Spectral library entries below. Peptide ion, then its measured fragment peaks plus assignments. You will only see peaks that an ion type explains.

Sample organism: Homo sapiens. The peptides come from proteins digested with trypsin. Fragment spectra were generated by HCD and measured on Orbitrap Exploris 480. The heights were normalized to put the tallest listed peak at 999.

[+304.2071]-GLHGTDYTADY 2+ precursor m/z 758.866
	[443.2408, 999] <b6 2+>
	[475.3196, 490] <b2>
	[110.0712, 450] <imm. H>
	[434.2355, 239] <b6-H2O 2+>
	[136.0756, 230] <imm. Y>
	[362.2357, 186] <b1>
	[612.3783, 172] <b3>
	[566.2910, 153] <b8-H2O 2+>
	[385.7272, 149] <b5 2+>
	[447.3247, 128] <a2>
	[584.3837, 105] <a3>
	[885.4749, 95] <b6>
	[182.0810, 90] <y1>
	[297.1078, 79] <y2>
	[411.1626, 75] <HGTD internal>
	[305.2144, 65] <tag ion>
	[376.7219, 61] <b5-H2O 2+>
	[669.4008, 60] <b4>
	[524.7726, 59] <b7 2+>
Confidence in the match: 99%

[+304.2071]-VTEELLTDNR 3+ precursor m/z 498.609
	[289.1619, 999] <y2>
	[404.2828, 825] <b1>
	[763.4159, 801] <b4>
	[505.2367, 645] <y4>
	[634.3732, 583] <b3>
	[305.2145, 551] <tag ion>
	[618.3207, 498] <y5>
	[175.1189, 400] <y1>
	[272.1353, 274] <y2-NH3>
	[505.3304, 263] <b2>
	[487.3203, 231] <b2-H2O>
	[376.2879, 226] <a1>
	[735.4207, 187] <a4>
	[731.4052, 154] <y6>
	[404.1888, 144] <y3>
	[158.0923, 123] <y1-NH3>
	[606.3778, 111] <a3>
Confidence in the match: 99%

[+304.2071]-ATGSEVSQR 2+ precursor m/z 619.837
	[175.1190, 999] <y1>
	[750.3958, 828] <b5>
	[376.2517, 653] <b1>
	[489.2782, 613] <y4>
	[863.4223, 288] <y8>
	[305.2146, 247] <tag ion>
	[849.4641, 214] <b6>
	[373.1841, 212] <y3-NH3>
	[348.2566, 206] <a1>
	[762.3741, 204] <y7>
	[158.0925, 201] <y1-NH3>
	[390.2098, 176] <y3>
	[286.1511, 172] <y2-NH3>
	[112.0870, 157] <imm. R-NH3>
	[722.4012, 145] <a5>
	[303.1777, 144] <y2>
	[375.1514, 110] <TGSE internal>
	[534.3207, 110] <b3>
Confidence in the match: 99%

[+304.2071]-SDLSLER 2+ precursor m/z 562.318
	[175.1185, 999] <y1>
	[617.3603, 625] <y5>
	[707.3879, 224] <b4>
	[507.2721, 210] <b2>
	[158.0920, 164] <y1-NH3>
	[305.2138, 149] <tag ion>
	[620.3561, 127] <b3>
	[112.0866, 122] <imm. R-NH3>
	[689.3775, 103] <b4-H2O>
	[287.1340, 72] <y2-NH3>
	[504.2761, 59] <y4>
	[304.1606, 48] <y2>
Confidence in the match: 99%

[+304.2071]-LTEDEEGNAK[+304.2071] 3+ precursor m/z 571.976
	[451.3190, 999] <y1>
	[763.4143, 838] <b4>
	[418.2976, 623] <b1>
	[522.3560, 487] <y2>
	[305.2138, 403] <tag ion>
	[648.3875, 400] <b3>
	[519.3450, 399] <b2>
	[892.4564, 371] <b5>
	[245.0763, 241] <ED internal>
	[501.3346, 185] <b2-H2O>
	[390.3030, 179] <a1>
	[693.4200, 167] <y4>
	[676.3932, 153] <y4-NH3>
	[172.0713, 144] <GN internal>
	[241.0814, 136] <EE-H2O internal>
	[227.0658, 109] <ED-H2O internal>
	[636.3990, 106] <y3>
	[864.4611, 86] <a5>
	[217.0813, 85] <ED-CO internal>
	[620.3947, 84] <a3>
	[745.4034, 70] <b4-H2O>
	[630.3775, 69] <b3-H2O>
	[619.3717, 66] <y3-NH3>
	[1021.4997, 62] <b6>
	[346.1237, 62] <TED internal>
	[231.0971, 60] <TE internal>
	[259.0915, 55] <EE internal>
	[158.0921, 55] <NA-CO internal>
	[186.0871, 51] <NA internal>
Confidence in the match: 99%

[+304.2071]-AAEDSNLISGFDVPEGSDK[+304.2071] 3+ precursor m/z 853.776
	[892.4331, 999] <b6>
	[936.4960, 782] <y6>
	[1005.5176, 489] <b7>
	[451.3199, 429] <y1>
	[710.4008, 331] <y4>
	[691.3579, 291] <b4>
	[120.0808, 275] <imm. F>
	[468.7516, 219] <y6 2+>
	[376.2515, 209] <b1>
	[778.3903, 203] <b5>
	[407.1561, 196] <SGFD internal>
	[305.2145, 174] <tag ion>
	[199.1079, 172] <PE-CO internal>
	[227.1027, 165] <PE internal>
	[576.3312, 162] <b3>
	[447.2885, 155] <b2>
	[839.4430, 145] <y5>
	[1118.6025, 141] <b8>
	[760.3792, 139] <b5-H2O>
	[566.3466, 111] <y2>
	[977.5221, 107] <a7>
	[864.4367, 97] <a6>
Confidence in the match: 99%